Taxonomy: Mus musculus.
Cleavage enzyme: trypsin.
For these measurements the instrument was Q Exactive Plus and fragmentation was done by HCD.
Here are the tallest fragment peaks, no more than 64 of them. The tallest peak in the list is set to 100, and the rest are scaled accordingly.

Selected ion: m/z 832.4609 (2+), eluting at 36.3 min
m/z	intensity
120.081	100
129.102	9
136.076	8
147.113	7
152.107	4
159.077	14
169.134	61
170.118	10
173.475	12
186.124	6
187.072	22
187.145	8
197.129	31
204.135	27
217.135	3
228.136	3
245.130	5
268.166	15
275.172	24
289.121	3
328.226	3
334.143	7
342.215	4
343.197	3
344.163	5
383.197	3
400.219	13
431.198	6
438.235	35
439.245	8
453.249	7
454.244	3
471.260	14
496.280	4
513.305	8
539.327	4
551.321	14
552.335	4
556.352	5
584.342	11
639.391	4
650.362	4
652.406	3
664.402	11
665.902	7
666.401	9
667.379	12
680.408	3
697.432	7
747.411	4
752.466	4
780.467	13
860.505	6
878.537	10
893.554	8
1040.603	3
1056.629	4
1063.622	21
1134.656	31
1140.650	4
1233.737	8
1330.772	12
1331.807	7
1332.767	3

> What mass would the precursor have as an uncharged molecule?
Computed: 1662.907 Da. Method: (m/z − 1.00728) × 2.

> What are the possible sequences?
DAFPVAGQK(hib)LIYAGK
Confidence: high, 90%

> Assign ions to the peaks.
imm. F (120.081); y1-H2O+ (129.102); imm. Y (136.076); y1+ (147.113); a2+ (159.077); int PV-CO (169.134); y2-H2O+ (186.124); b2+ (187.072); int PV (197.129); y2+ (204.135); int FP-CO (217.135); int VAG (228.136); int FP (245.130); int PVA (268.166); y3+ (275.172); int K(hib)L (328.226); b3+ (334.143); int QK(hib) (343.197); int GQK(hib) (400.219); b4+ (431.198); y4+ (438.235); int PVAGQ (453.249); int AGQK(hib) (471.260); int GQK(hib)L (513.305); y5+ (551.321); y6+ (664.402); y12++ (665.902); y12++ iso1 (666.401); int PVAGQK(hib) (667.379); y7+ (878.537); y9+ (1063.622); y10+ (1134.656); y11+ (1233.737); y12+ (1330.772)

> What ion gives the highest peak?
m/z 120.081 is assigned as imm. F, that is, the immonium ion of phenylalanine.

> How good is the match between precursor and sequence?
With a calculated m/z of 832.4563, the error comes to +5.5 ppm.

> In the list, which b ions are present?
b2, b3 and b4.

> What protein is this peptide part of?
UV excision repair protein RAD23 homolog A (Rad23a, P54726), residues 39 to 53 (shared; other genes: 1).